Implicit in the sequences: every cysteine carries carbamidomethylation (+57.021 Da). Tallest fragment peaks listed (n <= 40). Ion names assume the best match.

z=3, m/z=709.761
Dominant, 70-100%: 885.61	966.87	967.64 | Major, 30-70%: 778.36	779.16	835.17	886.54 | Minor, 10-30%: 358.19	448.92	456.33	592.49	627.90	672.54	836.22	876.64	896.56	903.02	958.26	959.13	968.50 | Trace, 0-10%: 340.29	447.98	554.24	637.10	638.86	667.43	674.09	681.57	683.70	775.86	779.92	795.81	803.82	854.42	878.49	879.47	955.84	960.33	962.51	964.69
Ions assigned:
  456.33 y3 +R[Label:13C(6)]IR[Label:13C(6)]
  896.56 y7
  778.36 y13^2
  835.17 y14^2 +I
  885.61 y15^2 +T
  966.87 y16^2 +Y
  358.19 b3 +GHY
  667.43 y5-NH3
  878.49 y7-H2O
  876.64 y15-H2O^2
  958.26 y16-H2O^2
  448.92 y7^2 or b12^3
Putative peptide: GHYTIGK[Label:2H(4)]EIIDLVLDR[Label:13C(6)]IR[Label:13C(6)]
Match confidence: firm
Mods: a SILAC label on K7, a heavy SILAC label on R16 and a heavy SILAC label on R18; Elemental formula: C83[13C]12H155[2H]4N27O27; Calculated monoisotopic mass: 2126.2552 Da; Neutral mass: 2126.261 Da

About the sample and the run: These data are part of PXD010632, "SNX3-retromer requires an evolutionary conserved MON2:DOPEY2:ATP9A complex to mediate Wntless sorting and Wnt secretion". Derived from Homo sapiens. Experimental condition: strain: RPE-1; material: cell lysate; extract: GFP nanotrap immunoprecipitation; silac channels: GFP (light), GFP-SNX3 (medium), GFP-SNX12 (heavy). The protein sample was treated with trypsin for digestion. Spectra were recorded on LTQ Orbitrap Velos using CID fragmentation. Fragment masses are of low resolution, good to about 0.5 m/z.